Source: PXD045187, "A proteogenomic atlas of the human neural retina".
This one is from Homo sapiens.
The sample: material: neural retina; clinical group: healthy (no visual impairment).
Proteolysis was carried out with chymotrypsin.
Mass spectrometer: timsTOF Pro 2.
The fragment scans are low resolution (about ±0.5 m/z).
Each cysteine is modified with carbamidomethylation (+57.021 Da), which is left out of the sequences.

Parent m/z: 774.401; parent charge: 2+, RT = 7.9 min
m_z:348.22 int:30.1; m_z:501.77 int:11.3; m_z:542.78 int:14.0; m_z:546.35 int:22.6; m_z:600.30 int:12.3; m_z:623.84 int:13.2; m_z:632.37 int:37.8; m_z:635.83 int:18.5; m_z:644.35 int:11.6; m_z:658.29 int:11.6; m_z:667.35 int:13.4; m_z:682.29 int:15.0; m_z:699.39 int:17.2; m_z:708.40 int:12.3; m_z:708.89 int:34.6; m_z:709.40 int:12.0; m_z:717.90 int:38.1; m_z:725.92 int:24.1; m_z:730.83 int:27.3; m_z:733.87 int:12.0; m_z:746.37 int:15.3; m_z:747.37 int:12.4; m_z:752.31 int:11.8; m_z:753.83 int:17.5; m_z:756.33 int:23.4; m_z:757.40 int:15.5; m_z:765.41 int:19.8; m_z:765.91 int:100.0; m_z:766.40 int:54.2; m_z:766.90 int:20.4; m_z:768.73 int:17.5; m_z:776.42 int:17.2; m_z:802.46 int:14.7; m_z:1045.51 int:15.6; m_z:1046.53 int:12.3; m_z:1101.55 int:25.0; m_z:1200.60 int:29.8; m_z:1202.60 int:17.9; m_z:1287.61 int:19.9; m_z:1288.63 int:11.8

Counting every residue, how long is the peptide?
Its length is 14 residues.

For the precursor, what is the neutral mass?
Take the m/z, subtract 1.00728, multiply what remains by 2, and you get 1546.787 Da.

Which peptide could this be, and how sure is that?
  KSSTVQDQQVVSKN [very strong]

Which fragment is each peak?
348.22	y3
501.77	b9++
546.35	y5
644.35	b12++
708.40	b13++
746.37	b7
765.41	p-H2O++
802.46	y7
1045.51	y9
1046.53	y9 iso1
1101.55	b10
1200.60	b11
1287.61	b12
1288.63	b12 iso1

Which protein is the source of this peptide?
Actin-binding protein WASF3 (WASF3, Q9UPY6), residues 102 to 115.

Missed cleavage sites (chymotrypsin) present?
Count: 0.